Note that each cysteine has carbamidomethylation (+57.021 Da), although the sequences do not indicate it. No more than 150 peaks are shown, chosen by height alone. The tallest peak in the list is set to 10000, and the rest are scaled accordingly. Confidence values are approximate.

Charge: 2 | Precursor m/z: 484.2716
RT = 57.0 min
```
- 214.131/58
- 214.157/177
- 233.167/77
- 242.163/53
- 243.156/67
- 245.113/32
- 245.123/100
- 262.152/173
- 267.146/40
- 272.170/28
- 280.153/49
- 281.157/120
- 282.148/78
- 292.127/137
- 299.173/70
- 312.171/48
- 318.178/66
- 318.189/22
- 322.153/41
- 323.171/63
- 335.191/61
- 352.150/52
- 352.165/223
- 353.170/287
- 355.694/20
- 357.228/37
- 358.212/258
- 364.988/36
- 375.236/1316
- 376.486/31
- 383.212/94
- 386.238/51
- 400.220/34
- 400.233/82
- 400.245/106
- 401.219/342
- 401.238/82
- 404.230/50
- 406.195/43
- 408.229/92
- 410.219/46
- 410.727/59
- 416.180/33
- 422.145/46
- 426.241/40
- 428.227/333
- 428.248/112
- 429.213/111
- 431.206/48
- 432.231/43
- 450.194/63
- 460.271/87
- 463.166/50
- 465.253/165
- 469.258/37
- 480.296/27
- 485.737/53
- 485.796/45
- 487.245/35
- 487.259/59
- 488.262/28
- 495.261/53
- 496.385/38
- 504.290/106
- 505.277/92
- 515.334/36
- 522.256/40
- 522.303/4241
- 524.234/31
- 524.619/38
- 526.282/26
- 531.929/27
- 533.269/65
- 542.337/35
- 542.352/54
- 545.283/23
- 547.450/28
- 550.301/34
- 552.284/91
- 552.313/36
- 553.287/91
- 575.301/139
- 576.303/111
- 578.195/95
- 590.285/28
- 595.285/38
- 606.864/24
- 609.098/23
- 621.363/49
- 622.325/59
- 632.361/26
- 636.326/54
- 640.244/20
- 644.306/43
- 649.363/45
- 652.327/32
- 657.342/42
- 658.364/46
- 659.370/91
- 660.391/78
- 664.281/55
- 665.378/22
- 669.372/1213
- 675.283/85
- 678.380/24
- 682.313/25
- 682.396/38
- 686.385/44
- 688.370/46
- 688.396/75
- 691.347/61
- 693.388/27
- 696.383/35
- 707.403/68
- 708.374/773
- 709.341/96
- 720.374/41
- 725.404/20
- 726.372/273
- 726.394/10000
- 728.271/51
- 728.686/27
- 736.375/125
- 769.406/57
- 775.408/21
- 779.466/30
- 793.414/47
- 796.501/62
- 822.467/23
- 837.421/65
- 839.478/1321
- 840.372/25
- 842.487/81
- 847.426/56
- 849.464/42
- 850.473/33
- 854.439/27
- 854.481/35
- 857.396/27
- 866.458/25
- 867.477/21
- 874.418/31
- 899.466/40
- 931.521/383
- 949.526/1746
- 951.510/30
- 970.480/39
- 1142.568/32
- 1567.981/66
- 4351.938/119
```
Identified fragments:
214.16 a2
245.12 y2-NH3
262.15 y2
282.15 b3-NH3
299.17 b3
335.19 y5(2+)
352.17 int(GFF)
357.23 y3-H2O
358.21 y3-NH3
375.24 y3
408.23 int(FFL)
428.23 b4-H2O
429.21 b4-NH3
465.25 int(IGFF)
495.26 int(FFLS)
504.29 y4-H2O
505.28 y4-NH3
522.30 y4
575.30 b5-H2O
669.37 y5
726.39 y6
775.41 b7-H2O
839.48 y7
Assignment: QIGFFLSR (favoured, 80%); alternatively QLGFFLSR (outside chance, 20%)

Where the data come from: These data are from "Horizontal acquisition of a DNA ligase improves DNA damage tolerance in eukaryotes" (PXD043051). Species sampled: Adineta vaga. Experimental condition: material: whole animal soluble protein extract. Cleavage enzyme: trypsin. Instrument for these spectra: timsTOF Pro.